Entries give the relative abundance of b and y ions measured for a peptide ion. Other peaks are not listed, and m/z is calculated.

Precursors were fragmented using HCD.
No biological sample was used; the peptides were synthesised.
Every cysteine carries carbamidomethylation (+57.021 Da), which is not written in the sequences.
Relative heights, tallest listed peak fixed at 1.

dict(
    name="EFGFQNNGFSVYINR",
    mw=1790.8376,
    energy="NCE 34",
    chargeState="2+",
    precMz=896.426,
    peaks=[(175.119,0.372,"y1"),(277.118,0.041,"b2"),(289.162,0.048,"y2"),(334.140,0.041,"b3"),(402.246,0.038,"y3"),(478.253,0.074,"y8(2+)"),(565.309,0.082,"y4"),(751.410,0.031,"y6"),(898.478,1.000,"y7"),(955.500,0.095,"y8")]
)

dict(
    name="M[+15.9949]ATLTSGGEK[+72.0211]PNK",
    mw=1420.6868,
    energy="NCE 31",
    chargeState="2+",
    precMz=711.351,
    peaks=[(147.113,0.110,"y1"),(219.080,1.000,"b2"),(261.156,0.104,"y2"),(320.127,0.397,"b3"),(358.208,0.820,"y3"),(495.249,0.075,"y9(2+)"),(534.259,0.033,"b5"),(558.325,0.198,"y4"),(602.314,0.024,"y11(2+)"),(621.291,0.090,"b6"),(687.367,0.037,"y5"),(744.389,0.078,"y6"),(801.410,0.229,"y7"),(888.442,0.551,"y8"),(989.490,0.789,"y9"),(1102.574,0.318,"y10"),(1203.622,0.338,"y11")]
)

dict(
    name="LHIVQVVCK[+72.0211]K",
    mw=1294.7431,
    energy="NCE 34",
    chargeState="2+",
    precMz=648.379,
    peaks=[(147.113,0.064,"y1"),(251.150,1.000,"b2"),(347.229,0.147,"y2"),(364.234,0.428,"b3"),(463.303,0.054,"b4"),(591.361,0.051,"b5"),(690.430,0.056,"b6"),(705.396,0.017,"y5"),(789.498,0.034,"b7")]
)